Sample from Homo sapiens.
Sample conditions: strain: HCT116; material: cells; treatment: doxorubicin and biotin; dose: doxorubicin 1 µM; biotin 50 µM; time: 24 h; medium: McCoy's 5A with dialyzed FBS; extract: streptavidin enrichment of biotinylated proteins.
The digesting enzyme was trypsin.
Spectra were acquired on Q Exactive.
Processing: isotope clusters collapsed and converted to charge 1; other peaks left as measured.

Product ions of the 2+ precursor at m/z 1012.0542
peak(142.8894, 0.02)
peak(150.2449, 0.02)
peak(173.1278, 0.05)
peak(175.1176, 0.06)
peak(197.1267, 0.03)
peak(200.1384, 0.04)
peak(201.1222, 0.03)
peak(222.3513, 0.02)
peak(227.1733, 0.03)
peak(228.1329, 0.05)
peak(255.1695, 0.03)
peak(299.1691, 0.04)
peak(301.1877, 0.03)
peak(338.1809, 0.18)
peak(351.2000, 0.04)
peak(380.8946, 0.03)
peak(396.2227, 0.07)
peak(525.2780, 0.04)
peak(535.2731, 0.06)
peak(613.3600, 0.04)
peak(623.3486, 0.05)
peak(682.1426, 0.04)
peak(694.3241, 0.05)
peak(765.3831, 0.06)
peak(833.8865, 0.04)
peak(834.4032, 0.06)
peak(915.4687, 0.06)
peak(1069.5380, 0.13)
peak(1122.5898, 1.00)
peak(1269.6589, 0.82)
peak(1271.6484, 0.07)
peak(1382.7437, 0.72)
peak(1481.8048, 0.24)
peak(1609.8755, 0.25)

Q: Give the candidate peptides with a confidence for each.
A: SIGGVQVLFPLFAQLDYR
Match probability: 99%

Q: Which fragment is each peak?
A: 175.12: y1, 338.18: y2, 765.38: y6, 1122.59: y9, 1269.66: y10, 1382.74: y11, 1481.80: y12, 1609.88: y13, 201.12: b2, 396.22: b5-H2O, 623.35: b7-H2O, 173.13: a2, 200.14: internal-VQ-CO, 228.13: internal-VQ

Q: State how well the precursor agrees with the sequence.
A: Expected m/z 1012.0542; deviation 0.0 ppm.

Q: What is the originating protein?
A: Lipopolysaccharide-responsive and beige-like anchor protein (LRBA, P50851), residues 469 to 486.

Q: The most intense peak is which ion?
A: The identity of the m/z 1122.5898 peak is y9: the last 9 residues (PLFAQLDYR), charge 1+.

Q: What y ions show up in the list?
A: y1, y2, y6, y9, y10, y11, y12 and y13.